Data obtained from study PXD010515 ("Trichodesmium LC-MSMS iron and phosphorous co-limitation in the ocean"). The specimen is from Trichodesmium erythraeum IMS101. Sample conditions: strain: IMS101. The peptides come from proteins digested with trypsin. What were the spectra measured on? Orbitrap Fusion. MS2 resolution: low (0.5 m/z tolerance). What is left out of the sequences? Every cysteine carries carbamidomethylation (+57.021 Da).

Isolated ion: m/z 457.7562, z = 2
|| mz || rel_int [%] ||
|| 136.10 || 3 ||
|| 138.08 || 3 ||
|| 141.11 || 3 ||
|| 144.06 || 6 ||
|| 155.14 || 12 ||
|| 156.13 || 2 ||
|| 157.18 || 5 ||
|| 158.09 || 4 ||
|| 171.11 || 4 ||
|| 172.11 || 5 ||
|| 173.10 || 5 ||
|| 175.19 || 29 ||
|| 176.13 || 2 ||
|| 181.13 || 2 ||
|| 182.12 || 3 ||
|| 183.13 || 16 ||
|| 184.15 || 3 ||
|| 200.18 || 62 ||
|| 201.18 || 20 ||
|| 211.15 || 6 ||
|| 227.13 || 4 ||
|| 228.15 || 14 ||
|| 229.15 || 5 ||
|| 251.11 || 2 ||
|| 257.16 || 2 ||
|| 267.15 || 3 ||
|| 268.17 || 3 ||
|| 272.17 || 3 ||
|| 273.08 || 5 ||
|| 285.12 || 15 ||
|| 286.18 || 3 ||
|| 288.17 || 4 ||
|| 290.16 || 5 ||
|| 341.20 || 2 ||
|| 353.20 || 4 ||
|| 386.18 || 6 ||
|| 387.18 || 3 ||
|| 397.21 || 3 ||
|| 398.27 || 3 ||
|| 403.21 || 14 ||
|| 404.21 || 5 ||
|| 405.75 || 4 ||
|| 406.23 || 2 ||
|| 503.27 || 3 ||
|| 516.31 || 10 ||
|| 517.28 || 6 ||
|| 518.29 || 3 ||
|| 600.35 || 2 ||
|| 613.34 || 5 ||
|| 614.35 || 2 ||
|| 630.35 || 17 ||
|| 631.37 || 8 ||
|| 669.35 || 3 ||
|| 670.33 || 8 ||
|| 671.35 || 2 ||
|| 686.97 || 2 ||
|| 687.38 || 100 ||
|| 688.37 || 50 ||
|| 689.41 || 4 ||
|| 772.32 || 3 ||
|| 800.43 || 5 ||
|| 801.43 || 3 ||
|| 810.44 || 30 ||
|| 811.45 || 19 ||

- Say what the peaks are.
  175.19 [y1], 290.16 [y2], 403.21 [y3], 516.31 [y4], 630.35 [y5], 687.38 [y6], 800.43 [y7], 228.15 [b2], 285.12 [b3], 272.17 [y2-H2O], 273.08 [y2-NH3], 386.18 [y3-NH3], 613.34 [y5-NH3], 669.35 [y6-H2O], 670.33 [y6-NH3], 211.15 [b2-NH3], 267.15 [b3-H2O], 268.17 [b3-NH3], 200.18 [a2], 257.16 [a3], 404.21 [y3 isotope], 614.35 [y5-NH3 isotope], 631.37 [y5 isotope], 671.35 [y6-NH3 isotope], 688.37 [y6 isotope], 801.43 [y7 isotope]

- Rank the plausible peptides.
  NLGNILDR
Probability correct: 0.99
Alternatives: none close

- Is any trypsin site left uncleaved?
  No missed cleavages.

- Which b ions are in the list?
  b2 and b3.